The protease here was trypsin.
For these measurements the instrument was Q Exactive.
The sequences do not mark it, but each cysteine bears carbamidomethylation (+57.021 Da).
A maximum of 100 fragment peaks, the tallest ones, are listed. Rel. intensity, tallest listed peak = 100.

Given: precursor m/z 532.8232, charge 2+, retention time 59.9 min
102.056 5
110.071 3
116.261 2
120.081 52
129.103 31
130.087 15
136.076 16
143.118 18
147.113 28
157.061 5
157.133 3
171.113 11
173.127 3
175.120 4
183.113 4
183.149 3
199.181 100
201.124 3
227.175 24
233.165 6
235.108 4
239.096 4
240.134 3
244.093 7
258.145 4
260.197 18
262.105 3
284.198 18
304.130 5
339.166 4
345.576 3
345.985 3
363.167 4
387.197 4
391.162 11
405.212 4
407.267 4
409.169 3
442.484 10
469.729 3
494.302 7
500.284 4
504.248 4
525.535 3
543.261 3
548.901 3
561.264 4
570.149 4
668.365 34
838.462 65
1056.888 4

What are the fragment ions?
120.081 (imm. F) | 129.103 (y1-H2O) | 130.087 (y1-NH3) | 143.118 (int(LG-CO)) | 147.113 (y1) | 171.113 (int(LG)) | 173.127 (int(IS-CO)) | 183.113 (int(IS-H2O)) | 199.181 (a2) | 201.124 (int(IS)) | 227.175 (b2) | 235.108 (int(SF)) | 240.134 (int(GIS-H2O)) | 244.093 (int(SSS-H2O)) | 258.145 (int(GIS)) | 260.197 (y2) | 262.105 (int(SSS)) | 284.198 (b3) | 407.267 (y3) | 409.169 (int(SSSF)) | 494.302 (y4) | 668.365 (y6) | 838.462 (y8)

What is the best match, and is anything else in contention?
* LLGISSSFLK - secure

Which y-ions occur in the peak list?
y1, y2, y3, y4, y6 and y8.